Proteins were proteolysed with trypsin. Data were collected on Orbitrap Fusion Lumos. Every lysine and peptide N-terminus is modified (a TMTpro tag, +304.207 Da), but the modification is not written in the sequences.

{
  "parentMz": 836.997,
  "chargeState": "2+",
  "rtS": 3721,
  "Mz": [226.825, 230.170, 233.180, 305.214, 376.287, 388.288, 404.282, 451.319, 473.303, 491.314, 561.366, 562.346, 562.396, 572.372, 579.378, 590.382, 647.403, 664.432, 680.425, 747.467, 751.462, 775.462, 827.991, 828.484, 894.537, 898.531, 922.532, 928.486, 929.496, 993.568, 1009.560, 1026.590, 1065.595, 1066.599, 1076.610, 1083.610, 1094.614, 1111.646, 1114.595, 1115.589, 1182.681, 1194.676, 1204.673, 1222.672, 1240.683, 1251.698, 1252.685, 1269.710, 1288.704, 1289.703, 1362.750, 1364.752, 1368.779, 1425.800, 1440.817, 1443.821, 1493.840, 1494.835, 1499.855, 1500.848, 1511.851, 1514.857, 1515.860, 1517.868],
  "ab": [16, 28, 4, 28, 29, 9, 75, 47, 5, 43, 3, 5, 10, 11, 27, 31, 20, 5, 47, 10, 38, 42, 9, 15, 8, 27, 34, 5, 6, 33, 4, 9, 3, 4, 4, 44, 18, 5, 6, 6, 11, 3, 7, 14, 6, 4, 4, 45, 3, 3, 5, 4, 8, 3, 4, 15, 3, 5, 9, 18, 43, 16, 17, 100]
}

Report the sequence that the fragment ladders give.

With a charge of 2+, the precursor at m/z 836.997 amounts to 1671.979 Da as a neutral molecule.

y series, C-terminal end first, starting from the mass of water plus a proton (19.018):
y1 451.319: +432.301 = K(+304.21)
y2 579.378: +128.059 = Q
y3 680.425: +101.047 = T
y4 751.462: +71.037 = A
y5 898.531: +147.069 = F
y6 1026.590: +128.059 = Q
y7 1083.610: +57.020 = G
y8 1182.681: +99.071 = V
y9 1269.710: +87.029 = S
Remainder from the last y ion to MH+: 403.28 = V with the terminal +304.21

Beginning at a proton (1.007), read the b ions from the N-terminus:
b1 404.282: +403.275 = V with the terminal +304.21
b2 491.314: +87.032 = S
b3 590.382: +99.068 = V
b4 647.403: +57.021 = G
b5 775.462: +128.059 = Q
b6 922.532: +147.070 = F
b7 993.568: +71.036 = A
b8 1094.614: +101.046 = T
b9 1222.672: +128.058 = Q
Whole peptide (MH+, less water) minus the last b ion: 432.30 = K(+304.21)

The match is VSVGQFATQK (calculated mass 1671.981 Da).

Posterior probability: 99%
Peak identities: 305.214 is whole tag, 376.287 is a1, 404.282 is b1, 451.319 is y1, 473.303 is b2-H2O, 491.314 is b2, 561.366 is y2-H2O, 562.346 is y2-NH3, 572.372 is b3-H2O, 579.378 is y2, 590.382 is b3, 647.403 is b4, 680.425 is y3, 747.467 is a5, 751.462 is y4, 775.462 is b5, 827.991 is precursor-H2O^2+, 828.484 is precursor-NH3^2+, 894.537 is a6, 898.531 is y5, 922.532 is b6, 993.568 is b7, 1009.560 is y6-NH3, 1026.590 is y6, 1065.595 is y7-H2O, 1066.599 is y7-H2O M+1, 1076.610 is b8-H2O, 1083.610 is y7, 1094.614 is b8, 1182.681 is y8, 1194.676 is a9, 1204.673 is b9-H2O, 1222.672 is b9, 1251.698 is y9-H2O, 1252.685 is y9-NH3, 1269.710 is y9